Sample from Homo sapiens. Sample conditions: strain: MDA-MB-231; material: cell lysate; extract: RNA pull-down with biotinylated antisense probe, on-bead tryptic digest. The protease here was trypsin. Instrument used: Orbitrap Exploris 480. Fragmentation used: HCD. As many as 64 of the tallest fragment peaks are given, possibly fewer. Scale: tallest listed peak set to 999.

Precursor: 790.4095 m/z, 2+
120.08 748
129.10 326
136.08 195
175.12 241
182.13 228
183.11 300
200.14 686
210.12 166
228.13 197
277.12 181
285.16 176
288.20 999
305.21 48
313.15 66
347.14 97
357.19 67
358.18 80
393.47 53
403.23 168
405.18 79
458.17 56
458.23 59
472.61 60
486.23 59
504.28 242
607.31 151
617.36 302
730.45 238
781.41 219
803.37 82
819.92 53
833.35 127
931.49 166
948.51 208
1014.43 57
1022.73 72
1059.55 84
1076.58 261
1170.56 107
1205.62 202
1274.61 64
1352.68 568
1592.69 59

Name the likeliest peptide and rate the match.
QVFEQW[Dioxidation]LLTDLR
Probability correct: 0.90
Next best: none found

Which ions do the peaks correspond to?
y2 = 288.20; immonium F = 120.08; a2 = 200.14; y10 = 1352.68; y5 = 617.36; y8 = 1076.58; y4 = 504.28; y1 = 175.12; y6 = 730.45; parent-H2O 2+ = 781.41; y7 = 948.51; y9 = 1205.62; b2 = 228.13; internal FE = 277.12; y3 = 403.23; b2-H2O = 210.12; y7-NH3 = 931.49; b6-NH3 = 833.35; internal QW[Dioxidation] = 347.14; y8-NH3 = 1059.55; b3-NH3 = 358.18; internal FEQ = 405.18; b3-H2O = 357.19; b10-H2O = 1274.61; b4-H2O = 486.23

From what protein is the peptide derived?
RecQ-mediated genome instability protein 1 (RMI1, Q9H9A7), residues 51 to 62.